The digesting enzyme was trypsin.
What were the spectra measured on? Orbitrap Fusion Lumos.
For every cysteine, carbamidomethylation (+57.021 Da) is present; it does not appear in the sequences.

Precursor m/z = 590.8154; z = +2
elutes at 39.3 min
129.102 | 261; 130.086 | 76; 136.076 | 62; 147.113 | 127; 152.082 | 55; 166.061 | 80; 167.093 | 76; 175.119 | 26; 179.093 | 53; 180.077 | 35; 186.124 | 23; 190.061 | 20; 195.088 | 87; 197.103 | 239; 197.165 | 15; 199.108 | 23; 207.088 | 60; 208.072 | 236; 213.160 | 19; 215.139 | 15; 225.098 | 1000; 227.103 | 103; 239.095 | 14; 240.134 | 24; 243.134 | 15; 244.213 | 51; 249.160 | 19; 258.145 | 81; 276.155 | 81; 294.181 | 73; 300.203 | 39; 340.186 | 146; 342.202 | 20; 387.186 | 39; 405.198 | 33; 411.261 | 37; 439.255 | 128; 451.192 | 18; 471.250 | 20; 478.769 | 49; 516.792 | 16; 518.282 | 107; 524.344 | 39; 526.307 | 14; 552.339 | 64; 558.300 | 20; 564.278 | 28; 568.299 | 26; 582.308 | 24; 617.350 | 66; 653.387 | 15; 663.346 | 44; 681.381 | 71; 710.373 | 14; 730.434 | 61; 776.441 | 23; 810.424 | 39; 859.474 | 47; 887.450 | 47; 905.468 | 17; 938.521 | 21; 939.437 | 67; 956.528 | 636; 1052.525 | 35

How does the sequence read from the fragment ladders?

Precursor neutral mass is 1179.616 Da (m/z 590.8154, charge state 2+).

The y series goes from the C-terminus, and its starting value is water plus a proton (19.018):
y1 147.113: +128.095 = K
y2 276.155: +129.042 = E
y3 405.198: +129.043 = E
y4 518.282: +113.084 = L/I
y5 617.350: +99.068 = V
y6 730.434: +113.084 = L/I
y7 859.474: +129.040 = E
y8 956.528: +97.054 = P
MH+ minus the last y ion: 224.10 = a gap, perhaps H + S

Starting from a proton (1.007), the b series reads from the N-terminus:
b2 225.098: +224.091 = a gap, perhaps H + S
b4 451.192: +226.094 = a gap, perhaps E + P
b5 564.278: +113.086 = L/I
b6 663.346: +99.068 = V
b8 905.468: +242.122 = a gap, perhaps E + L/I, or K + N
What remains between the final b ion and the whole peptide (MH+, less water)? 257.14 = a gap, perhaps E + K, or R + T

The steps fix <224.091>PELVLEEK, where a mass stands for residues that they leave open. L stands for leucine or isoleucine, which have the same mass.

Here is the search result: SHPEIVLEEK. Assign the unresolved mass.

224.091 = SH (calculated 224.091)
Total: 1179.614 Da calculated, 1179.616 Da from the precursor.

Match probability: 0.99
Matched peaks: y1 at 147.113, y2 at 276.155, y3 at 405.198, y4 at 518.282, y5 at 617.350, y6 at 730.434, y7 at 859.474, y8 at 956.528, y8++ at 478.769, b2 at 225.098, b4 at 451.192, b5 at 564.278, b6 at 663.346, b8 at 905.468, y1-H2O at 129.102, y1-NH3 at 130.086, y2-H2O at 258.145, y3-H2O at 387.186, y8-H2O at 938.521, b2-H2O at 207.088, a2 at 197.103, int PE-CO at 199.108, int IV at 213.160, int EI-CO at 215.139, int PE at 227.103, int EI at 243.134, int PEI at 340.186, int EIV at 342.202, int PEIV at 439.255, int PEIVL at 552.339, int PEIVLE at 681.381